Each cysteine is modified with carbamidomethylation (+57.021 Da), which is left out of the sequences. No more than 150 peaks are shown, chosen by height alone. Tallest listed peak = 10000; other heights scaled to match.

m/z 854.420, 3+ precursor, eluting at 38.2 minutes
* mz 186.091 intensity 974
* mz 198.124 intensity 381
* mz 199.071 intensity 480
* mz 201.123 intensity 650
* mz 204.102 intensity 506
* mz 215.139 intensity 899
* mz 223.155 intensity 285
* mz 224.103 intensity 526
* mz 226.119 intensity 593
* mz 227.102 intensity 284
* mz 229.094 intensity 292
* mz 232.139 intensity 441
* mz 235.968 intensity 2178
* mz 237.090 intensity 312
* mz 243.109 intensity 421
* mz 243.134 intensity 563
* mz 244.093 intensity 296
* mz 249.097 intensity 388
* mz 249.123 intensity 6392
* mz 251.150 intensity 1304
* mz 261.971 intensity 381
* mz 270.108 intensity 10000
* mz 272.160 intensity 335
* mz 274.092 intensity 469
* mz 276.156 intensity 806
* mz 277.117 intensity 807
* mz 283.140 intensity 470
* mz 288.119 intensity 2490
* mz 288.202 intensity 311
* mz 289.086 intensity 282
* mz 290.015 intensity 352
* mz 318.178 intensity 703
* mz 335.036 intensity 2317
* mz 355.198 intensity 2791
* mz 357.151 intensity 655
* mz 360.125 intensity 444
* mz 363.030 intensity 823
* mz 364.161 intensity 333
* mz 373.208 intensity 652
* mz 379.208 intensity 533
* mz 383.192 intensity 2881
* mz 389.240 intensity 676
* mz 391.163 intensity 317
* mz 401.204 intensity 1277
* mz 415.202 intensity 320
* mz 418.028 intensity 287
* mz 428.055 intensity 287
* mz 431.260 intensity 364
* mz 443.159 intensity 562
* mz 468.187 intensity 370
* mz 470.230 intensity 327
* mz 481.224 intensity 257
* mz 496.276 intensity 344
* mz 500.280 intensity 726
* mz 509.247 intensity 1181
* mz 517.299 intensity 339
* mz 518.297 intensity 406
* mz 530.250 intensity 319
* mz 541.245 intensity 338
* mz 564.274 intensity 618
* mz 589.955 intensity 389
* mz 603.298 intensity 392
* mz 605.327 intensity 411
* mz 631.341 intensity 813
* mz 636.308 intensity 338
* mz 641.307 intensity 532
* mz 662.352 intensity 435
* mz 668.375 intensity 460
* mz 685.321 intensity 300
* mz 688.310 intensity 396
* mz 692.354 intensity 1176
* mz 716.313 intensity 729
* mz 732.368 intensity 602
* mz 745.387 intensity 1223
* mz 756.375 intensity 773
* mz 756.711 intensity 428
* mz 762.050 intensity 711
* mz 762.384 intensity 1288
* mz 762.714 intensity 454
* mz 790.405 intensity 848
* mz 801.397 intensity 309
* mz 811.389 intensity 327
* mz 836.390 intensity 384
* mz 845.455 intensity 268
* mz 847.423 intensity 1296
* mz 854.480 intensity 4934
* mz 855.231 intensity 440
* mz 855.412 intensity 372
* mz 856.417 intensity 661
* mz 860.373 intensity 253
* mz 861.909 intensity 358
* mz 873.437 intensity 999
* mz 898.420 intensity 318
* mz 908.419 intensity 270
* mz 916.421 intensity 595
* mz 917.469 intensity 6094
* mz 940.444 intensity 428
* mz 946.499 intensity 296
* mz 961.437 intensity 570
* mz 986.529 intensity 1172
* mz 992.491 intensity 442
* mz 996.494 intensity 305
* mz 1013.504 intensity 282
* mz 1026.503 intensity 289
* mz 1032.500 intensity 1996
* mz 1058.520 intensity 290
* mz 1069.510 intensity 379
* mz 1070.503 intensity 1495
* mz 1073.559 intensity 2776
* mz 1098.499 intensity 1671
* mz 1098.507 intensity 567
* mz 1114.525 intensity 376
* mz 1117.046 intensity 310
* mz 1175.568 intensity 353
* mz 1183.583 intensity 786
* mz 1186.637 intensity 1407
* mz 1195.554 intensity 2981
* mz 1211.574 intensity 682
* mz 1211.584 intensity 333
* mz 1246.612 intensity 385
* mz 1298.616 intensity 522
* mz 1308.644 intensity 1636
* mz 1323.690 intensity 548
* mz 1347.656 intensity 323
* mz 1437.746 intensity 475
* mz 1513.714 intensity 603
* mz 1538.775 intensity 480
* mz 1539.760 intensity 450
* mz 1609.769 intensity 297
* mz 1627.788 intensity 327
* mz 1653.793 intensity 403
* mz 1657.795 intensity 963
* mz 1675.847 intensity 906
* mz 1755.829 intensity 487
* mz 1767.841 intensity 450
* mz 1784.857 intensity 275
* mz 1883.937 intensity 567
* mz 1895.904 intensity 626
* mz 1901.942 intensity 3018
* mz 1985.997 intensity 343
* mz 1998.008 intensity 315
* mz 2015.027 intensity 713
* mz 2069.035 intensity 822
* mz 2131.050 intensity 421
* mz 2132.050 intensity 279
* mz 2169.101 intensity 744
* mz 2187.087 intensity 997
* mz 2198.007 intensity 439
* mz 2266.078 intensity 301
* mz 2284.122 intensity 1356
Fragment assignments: y2 +EK = 276.156, y3 +L = 389.240, y4 +Q = 517.299, y5 +N = 631.341, y6 +N = 745.387, y7 +Q = 873.437, y8 +L = 986.529, y9 +S = 1073.559, y10 +L = 1186.637, y11 +H = 1323.690, y11²⁺ = 662.352, y12 +N = 1437.746, y13 +T = 1538.775, y14 +H = 1675.847, y16 +PE = 1901.942, y17 +L = 2015.027, y19 +GD = 2187.087, y20 +P = 2284.122, y20³⁺ = 762.050, b2 +EF = 277.117, b16²⁺ = 908.419, y4-NH3 = 500.280, y7-NH3 = 856.417, y16-H2O = 1883.937, y17-NH3 = 1998.008, a2 = 249.123, int. PGD = 270.108, int. QNN = 357.151, int. PEH = 364.161, int. PGDL = 383.192, int. PEHTNH = 716.313, y20³⁺+i = 762.384, y20³⁺+2i = 762.714
Sequence: EFPGDLPEHTNHLSLQNNQLEK with an M+1 precursor, very strong
Mods: none | Elemental formula: C111H170N32O38 | Calculated monoisotopic mass: 2559.2354 Da | Intensity explained: 36% | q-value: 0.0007 | Taxon: Canis lupus | Observed mass: 2560.238 Da (M+1 peak) | Order not fixed by the main ion series: E1-F2, G4-D5, P7-E8, E21-K22

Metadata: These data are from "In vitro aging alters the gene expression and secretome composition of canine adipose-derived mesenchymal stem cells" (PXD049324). The sample was taken from Canis lupus familiaris. Sample details: strain: adipose-derived mesenchymal stem cells; material: secretome (conditioned culture medium); health: healthy donor; medium: serum-free DMEM low glucose, 48 h; extract: TCA/deoxycholate protein precipitation, trypsin digest. Digestion: trypsin. The mass spectrometer used for acquisition was Q Exactive Plus.